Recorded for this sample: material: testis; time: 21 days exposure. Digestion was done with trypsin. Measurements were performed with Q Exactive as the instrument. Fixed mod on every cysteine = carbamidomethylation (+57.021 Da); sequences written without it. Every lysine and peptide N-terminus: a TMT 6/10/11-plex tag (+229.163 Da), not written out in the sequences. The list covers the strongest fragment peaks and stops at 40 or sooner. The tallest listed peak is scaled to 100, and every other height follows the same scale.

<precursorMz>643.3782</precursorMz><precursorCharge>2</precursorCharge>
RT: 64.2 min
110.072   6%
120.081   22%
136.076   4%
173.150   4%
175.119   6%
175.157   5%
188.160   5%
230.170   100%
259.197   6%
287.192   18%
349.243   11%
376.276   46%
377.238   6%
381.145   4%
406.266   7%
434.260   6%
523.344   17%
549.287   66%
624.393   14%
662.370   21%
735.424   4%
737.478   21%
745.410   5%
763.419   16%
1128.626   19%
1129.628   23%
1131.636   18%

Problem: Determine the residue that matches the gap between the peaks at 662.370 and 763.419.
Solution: Observed 101.049, residue mass 101.048, matched to threonine (T).

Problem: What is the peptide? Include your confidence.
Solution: GFDLTFK - 98%

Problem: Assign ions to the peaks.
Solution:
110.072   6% [unknown]
120.081   22% [immonium F]
136.076   4% [unknown]
173.150   4% [unknown]
175.119   6% [unknown]
175.157   5% [unknown]
188.160   5% [unknown]
230.170   100% [whole tag]
259.197   6% [a1]
287.192   18% [b1]
349.243   11% [unknown]
376.276   46% [y1]
377.238   6% [unknown]
381.145   4% [unknown]
406.266   7% [a2]
434.260   6% [b2]
523.344   17% [y2]
549.287   66% [b3]
624.393   14% [y3]
662.370   21% [b4]
735.424   4% [a5]
737.478   21% [y4]
745.410   5% [b5-18]
763.419   16% [b5]
1128.626   19% [unknown]
1129.628   23% [unknown]
1131.636   18% [unknown]

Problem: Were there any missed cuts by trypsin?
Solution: Count: 0.

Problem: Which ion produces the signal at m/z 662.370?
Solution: m/z 662.370 is due to b4, that is, the first 4 residues (GFDL), charge 1+.

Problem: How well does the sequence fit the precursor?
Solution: The error is -5.1 ppm, given a calculated m/z of 643.3815.

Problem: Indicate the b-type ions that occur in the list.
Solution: b1, b2, b3, b4 and b5.